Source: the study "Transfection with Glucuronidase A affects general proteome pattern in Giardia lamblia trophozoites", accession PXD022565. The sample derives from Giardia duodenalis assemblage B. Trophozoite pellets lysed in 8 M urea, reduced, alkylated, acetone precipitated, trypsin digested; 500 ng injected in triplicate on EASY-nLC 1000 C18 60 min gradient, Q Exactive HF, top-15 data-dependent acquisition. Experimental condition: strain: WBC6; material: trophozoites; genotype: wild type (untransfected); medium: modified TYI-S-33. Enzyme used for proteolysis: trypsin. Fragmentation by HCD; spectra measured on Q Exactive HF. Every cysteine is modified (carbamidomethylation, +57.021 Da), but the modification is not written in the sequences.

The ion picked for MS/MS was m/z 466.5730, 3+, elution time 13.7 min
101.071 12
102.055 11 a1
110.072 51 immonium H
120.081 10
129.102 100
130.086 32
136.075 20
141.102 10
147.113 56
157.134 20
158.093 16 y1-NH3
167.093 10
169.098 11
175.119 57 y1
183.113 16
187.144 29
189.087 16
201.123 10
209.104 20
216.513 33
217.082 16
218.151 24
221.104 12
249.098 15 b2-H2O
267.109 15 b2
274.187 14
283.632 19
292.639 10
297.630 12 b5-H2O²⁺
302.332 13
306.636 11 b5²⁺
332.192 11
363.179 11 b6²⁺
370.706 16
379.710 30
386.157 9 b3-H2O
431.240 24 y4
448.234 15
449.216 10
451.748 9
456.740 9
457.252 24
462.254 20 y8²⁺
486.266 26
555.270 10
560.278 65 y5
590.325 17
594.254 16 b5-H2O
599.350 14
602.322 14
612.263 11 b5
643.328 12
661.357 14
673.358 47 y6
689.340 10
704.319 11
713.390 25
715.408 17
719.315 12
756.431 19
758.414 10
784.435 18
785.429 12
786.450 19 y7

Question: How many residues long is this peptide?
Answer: Peptide length = 12 residues.

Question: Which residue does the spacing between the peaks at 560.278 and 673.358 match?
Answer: Difference 113.080, in line with leucine or isoleucine (L/I) (residue mass 113.084).

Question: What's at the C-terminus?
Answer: It is arginine (R).

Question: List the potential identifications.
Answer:
  EHHAHLIEANAR	near certain
Apparently also in the isolation window: RLSEINAK [z=2] - y1 147.113, y2 218.151, y3 332.192, b4 486.266, b5 599.350, b6 713.390, b7 784.435